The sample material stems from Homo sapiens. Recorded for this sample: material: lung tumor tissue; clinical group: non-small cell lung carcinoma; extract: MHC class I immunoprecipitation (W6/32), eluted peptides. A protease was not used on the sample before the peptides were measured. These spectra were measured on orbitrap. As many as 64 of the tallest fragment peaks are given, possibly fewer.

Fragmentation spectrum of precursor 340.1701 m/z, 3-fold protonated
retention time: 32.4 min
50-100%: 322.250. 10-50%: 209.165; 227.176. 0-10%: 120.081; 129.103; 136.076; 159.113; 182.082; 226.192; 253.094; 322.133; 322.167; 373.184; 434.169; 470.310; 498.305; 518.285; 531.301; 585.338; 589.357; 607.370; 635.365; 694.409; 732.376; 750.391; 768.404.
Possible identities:
1. SERIVHDY, probability 0.90
Mods: none | Monoisotopic mass: 1017.4880 Da | Intensity explained: 6% | Bonds covered: 3 of 7 | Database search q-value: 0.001 | Protein: Histone acetyltransferase p300 (EP300, Q09472) | Protein positions: 1476-1483 | Protein's organism: Homo sapiens | Neutral mass: 1017.488 Da
Assignments: 136.08 [Y immonium]; 182.08 [y1]; 585.34 [b5]; 373.18 [b3]; 434.17 [y3]